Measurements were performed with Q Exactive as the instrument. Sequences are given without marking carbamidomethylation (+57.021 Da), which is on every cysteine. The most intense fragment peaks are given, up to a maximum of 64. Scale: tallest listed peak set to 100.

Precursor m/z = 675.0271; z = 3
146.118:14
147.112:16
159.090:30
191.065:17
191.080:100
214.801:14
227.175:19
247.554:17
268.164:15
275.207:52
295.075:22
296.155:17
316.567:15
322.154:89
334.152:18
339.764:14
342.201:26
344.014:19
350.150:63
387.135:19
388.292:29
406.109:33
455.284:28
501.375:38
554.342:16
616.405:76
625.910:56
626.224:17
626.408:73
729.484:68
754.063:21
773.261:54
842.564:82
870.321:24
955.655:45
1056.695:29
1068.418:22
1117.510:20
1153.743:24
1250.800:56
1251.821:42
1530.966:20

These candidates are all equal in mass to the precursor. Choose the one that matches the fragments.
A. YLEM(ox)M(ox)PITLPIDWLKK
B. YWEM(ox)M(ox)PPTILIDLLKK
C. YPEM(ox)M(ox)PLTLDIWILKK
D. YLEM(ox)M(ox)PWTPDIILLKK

B, i.e. YWEM(ox)M(ox)PPTILIDLLKK. In terms of matched b and y ions, the counts are 3 for A, 17 for B, 4 for C and 5 for D.

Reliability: high
Peak labels: 147.112: y1, 159.090: imm(W), 227.175: IL internal, 275.207: y2, 295.075: M(ox)M(ox) internal, 296.155: PPT internal, 322.154: a2, 342.201: LID internal, 350.150: b2, 388.292: y3, 455.284: ILID internal, 501.375: y4, 616.405: y5, 625.910: y11++, 626.224: b4, 626.408: y11++ iso1, 729.484: y6, 773.261: b5, 842.564: y7, 870.321: b6, 955.655: y8, 1056.695: y9, 1068.418: b8, 1117.510: b9-CH4SO, 1153.743: y10, 1250.800: y11, 1251.821: y11 iso1